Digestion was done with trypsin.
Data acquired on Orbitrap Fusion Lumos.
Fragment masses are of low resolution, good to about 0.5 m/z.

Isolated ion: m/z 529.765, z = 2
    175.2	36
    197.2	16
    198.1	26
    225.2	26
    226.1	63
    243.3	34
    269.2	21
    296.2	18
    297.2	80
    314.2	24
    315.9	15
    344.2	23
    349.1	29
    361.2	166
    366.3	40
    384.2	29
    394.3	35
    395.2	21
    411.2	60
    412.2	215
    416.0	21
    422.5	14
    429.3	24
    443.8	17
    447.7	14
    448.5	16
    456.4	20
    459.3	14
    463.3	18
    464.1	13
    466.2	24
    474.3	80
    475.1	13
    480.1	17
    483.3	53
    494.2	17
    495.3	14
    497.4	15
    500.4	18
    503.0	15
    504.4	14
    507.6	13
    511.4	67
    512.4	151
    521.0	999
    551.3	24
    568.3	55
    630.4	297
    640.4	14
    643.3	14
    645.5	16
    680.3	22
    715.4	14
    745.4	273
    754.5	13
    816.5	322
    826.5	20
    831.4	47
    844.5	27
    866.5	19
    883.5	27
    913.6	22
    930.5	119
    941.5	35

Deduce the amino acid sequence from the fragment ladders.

Precursor record: m/z 529.765 | charge 2+ | neutral mass 1057.515 Da.

The y ladder begins at 19.018 (water plus a proton) and is read from the C-terminus:
y1 175.2: +156.2 = R
y(n) 361.2: +186.0 = a gap that fits W, or A + D, or E + G, or S + V (order open)
y(n) 474.3: +113.1 = L/I
y(n) 630.4: +156.1 = a gap that fits R, or G + V (order open)
y(n) 745.4: +115.0 = D
y(n) 816.5: +71.1 = A
y(n) 930.5: +114.0 = N
Difference between MH+ and the last y ion: 128.0 = K/Q

The b series is read from the N-terminus and starts from a proton (1.007):
b2 243.3: +242.3 = a gap that fits E + L/I, or K/Q + N (order open)
b3 314.2: +70.9 = A
b4 429.3: +115.1 = D

Sequence with mass gaps: (K/Q)NAD[156.1 Da]L[186.0 Da]R. I and L are not distinguished.

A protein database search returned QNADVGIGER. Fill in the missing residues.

VG weighs 156.090, for the gap of 156.1.
GE weighs 186.064, for the gap of 186.0.
The whole peptide comes to 1057.515 Da, against 1057.515 measured.

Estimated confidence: high
Marked peaks: 175.2 = y1, 225.2 = b2-H2O, 226.1 = b2-NH3, 243.3 = b2, 297.2 = b3-NH3, 314.2 = b3, 344.2 = y3-NH3, 361.2 = y3, 411.2 = b4-H2O, 412.2 = b4-NH3, 429.3 = b4, 474.3 = y4, 475.1 = y4+i, 511.4 = b5-NH3, 521.0 = precursor-H2O^2, 568.3 = b6-NH3, 630.4 = y6, 680.3 = b7-H2O, 745.4 = y7, 816.5 = y8, 913.6 = y9-NH3, 930.5 = y9